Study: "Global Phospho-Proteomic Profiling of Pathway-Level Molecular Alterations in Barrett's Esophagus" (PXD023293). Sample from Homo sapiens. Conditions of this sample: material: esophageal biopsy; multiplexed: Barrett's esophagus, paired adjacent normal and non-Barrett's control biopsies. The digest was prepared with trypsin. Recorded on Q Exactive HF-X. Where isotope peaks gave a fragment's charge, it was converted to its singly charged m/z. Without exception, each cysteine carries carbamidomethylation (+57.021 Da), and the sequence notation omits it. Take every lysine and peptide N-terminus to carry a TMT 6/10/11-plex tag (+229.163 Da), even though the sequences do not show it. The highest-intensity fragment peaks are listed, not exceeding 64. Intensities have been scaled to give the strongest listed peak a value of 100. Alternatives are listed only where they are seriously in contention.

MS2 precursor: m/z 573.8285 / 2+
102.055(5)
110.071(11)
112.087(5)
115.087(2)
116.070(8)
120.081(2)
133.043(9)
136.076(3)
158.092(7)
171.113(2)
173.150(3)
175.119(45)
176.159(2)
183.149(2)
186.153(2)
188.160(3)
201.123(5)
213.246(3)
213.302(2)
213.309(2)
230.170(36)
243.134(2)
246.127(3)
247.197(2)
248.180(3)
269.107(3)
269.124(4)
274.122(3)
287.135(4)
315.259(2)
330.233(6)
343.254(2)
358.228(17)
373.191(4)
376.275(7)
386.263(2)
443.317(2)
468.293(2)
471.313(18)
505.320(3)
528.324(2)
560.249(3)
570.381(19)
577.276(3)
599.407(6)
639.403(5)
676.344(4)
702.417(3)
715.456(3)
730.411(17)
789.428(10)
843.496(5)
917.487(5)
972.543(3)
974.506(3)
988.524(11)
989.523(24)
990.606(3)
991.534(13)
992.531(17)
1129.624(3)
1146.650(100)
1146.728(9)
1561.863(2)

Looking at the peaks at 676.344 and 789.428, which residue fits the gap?
Between the peaks lies a gap of 113.084, matching leucine or isoleucine (L/I), for which the residue mass is 113.084.

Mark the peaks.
[(175.119, "y1"), (577.276, "y4"), (676.344, "y5"), (789.428, "y6"), (358.228, "b1"), (471.313, "b2"), (570.381, "b3"), (730.411, "b4"), (843.496, "b5"), (972.543, "b6"), (158.092, "y1-NH3"), (287.135, "y2-NH3"), (560.249, "y4-NH3"), (330.233, "a1"), (443.317, "a2"), (702.417, "a4"), (1146.650, "p"), (373.191, "LVC internal"), (102.055, "immonium E"), (112.087, "immonium R-NH3"), (133.043, "immonium C(cam)"), (230.170, "tag ion")]

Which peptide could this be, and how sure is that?
QLVCLER (prob. 98%)

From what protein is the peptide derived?
Protein phosphatase 1 regulatory subunit 3D (PPP1R3D, O95685), residues 175 to 181.

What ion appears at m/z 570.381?
m/z 570.381 is due to b3, that is, the first 3 residues (QLV), charge 1+.

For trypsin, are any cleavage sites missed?
None present.